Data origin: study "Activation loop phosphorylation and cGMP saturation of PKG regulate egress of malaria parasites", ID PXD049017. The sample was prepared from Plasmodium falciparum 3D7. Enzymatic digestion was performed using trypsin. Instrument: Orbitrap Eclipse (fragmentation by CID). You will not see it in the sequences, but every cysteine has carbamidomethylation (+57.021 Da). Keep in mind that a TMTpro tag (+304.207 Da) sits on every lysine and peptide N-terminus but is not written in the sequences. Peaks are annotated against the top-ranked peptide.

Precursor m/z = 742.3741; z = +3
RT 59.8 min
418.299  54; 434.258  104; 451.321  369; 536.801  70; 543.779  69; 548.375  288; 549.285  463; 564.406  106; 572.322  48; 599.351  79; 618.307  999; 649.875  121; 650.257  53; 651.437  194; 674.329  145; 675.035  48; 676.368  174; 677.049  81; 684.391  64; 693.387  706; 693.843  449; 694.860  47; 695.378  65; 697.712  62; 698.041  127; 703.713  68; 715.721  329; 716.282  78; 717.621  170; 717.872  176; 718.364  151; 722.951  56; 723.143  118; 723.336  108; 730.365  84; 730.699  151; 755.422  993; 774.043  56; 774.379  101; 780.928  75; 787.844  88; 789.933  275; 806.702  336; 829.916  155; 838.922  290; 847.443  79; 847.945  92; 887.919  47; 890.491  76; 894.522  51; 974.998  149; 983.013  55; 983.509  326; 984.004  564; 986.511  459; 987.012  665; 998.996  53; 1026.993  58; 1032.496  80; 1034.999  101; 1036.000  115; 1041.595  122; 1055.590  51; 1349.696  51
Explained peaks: 618.307 is b3-H3PO4; 755.422 is y10^2; 549.285 is b2; 451.321 is y1; 838.922 is y11^2; 789.933 is y11-H3PO4^2; 651.437 is y3; 829.916 is y11-H2O^2; 674.329 is b9-H3PO4^2; 1041.595 is y6; 649.875 is y8^2; 564.406 is y2; 434.258 is b1; 847.945 is y12-H3PO4^2 isotope; 787.844 is b10^2; 730.365 is internal PNTRFN; 599.351 is y7^2; 847.443 is y12-H3PO4^2; 716.282 is b3; 543.779 is b7-H3PO4^2; 894.522 is y5
Suggested sequence: EDS(+79.97)PNTRFNESIK, 99%
Error: -0.8 ppm
Intensity explained: 41%
Bond coverage: 10 of 12
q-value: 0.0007
Protein match: FHA domain-containing protein (PF3D7_1419000, Q8ILR0)